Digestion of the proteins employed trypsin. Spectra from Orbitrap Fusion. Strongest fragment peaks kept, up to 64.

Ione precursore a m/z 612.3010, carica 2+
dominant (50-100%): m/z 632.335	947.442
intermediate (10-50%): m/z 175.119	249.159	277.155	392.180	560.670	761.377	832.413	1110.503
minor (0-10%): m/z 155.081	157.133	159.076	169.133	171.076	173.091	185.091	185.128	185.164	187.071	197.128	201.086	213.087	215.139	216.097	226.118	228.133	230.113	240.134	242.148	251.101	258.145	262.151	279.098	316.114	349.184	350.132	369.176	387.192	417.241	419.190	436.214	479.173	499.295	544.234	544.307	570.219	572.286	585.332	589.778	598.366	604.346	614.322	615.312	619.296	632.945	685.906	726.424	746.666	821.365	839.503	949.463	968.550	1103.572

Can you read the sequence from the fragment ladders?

The uncharged mass of the precursor at m/z 612.3010 (2+) is 1222.587 Da.

With water plus a proton (19.018) as the starting point, the y ladder from the C-terminus reads:
y1 175.119: +156.101 = R
y2 262.151: +87.032 = S
y3 349.184: +87.033 = S
y4 436.214: +87.030 = S
y6 632.335: +196.121 = a gap that fits P + V (order open)
y7 761.377: +129.042 = E
y8 832.413: +71.036 = A
y9 947.442: +115.029 = D
y10 1110.503: +163.061 = Y
Remainder from the last y ion to MH+: 113.09 = L/I

The b-ion series, read from the N-terminus, with a start of 1.007 (one proton):
b2 277.155: +276.148 = a gap that fits L/I + Y (order open)
b3 392.180: +115.025 = D

These singly charged ions give only part of the sequence: LYDAE<gap 196.121>SSSR. L stands for leucine or isoleucine, which have the same mass.

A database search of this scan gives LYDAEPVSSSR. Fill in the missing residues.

PV accounts for the 196.121 gap (calc. 196.121).
Total: 1222.583 Da calculated, 1222.587 Da from the precursor.

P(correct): 0.99
Identified fragments: y1 (175.119) | y2 (262.151) | y3 (349.184) | y4 (436.214) | y6 (632.335) | y7 (761.377) | y8 (832.413) | y9 (947.442) | y10 (1110.503) | b2 (277.155) | b3 (392.180) | y4-NH3 (419.190) | y6-H2O (614.322) | y6-NH3 (615.312) | a2 (249.159) | internal DA-CO (159.076) | internal PV-CO (169.133) | internal AE-CO (173.091) | internal DA (187.071) | internal PV (197.128) | internal AE (201.086) | internal YD-CO (251.101) | internal YD (279.098) | internal DAE (316.114) | internal YDA (350.132) | internal YDAE (479.173)